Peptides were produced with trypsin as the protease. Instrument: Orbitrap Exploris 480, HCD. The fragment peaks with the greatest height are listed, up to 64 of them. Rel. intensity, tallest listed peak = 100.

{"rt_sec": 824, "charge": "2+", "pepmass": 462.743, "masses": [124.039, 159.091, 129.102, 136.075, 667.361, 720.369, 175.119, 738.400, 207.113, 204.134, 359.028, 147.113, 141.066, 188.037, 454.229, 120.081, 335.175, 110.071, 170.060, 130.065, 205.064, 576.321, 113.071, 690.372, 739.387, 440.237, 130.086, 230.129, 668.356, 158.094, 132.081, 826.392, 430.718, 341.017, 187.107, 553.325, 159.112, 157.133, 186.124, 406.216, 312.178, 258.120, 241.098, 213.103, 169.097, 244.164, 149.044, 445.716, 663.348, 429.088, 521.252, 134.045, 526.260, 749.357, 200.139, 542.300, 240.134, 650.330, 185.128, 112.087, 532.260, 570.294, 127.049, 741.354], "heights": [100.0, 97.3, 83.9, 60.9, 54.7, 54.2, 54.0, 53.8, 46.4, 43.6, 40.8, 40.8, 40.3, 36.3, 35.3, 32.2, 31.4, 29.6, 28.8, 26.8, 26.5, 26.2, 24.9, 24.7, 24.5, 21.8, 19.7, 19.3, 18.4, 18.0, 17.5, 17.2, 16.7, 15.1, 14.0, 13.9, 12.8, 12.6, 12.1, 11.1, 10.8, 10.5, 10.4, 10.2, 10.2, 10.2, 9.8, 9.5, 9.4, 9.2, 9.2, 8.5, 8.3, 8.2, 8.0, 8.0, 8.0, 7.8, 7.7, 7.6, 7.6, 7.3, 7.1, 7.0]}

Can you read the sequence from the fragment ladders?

Charge 2+ and m/z 462.743 put the neutral mass of the precursor at 923.471 Da.

Series: y; read from: C-terminus; start: water plus a proton (19.018):
y1 175.119: +156.101 = R
y2 312.178: +137.059 = H
y3 440.237: +128.059 = Q
y4 553.325: +113.088 = L/I
y5 667.361: +114.036 = N
y6 738.400: +71.039 = A
Spacing between the final y ion and MH+: 186.08 = W

Peptide: WANIQHR | calculated mass: 923.473 Da. The ladders do not distinguish L from I.

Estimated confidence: firm
What each peak is:
ion	m/z
imm(W)	159.09
y5	667.36
y1	175.12
y6	738.40
parent-NH3^2	454.23
imm(H)	110.07
y3	440.24
a2	230.13
y1-NH3	158.09
y4	553.33
y2	312.18
b2	258.12
y5-NH3	650.33
imm(R-NH3)	112.09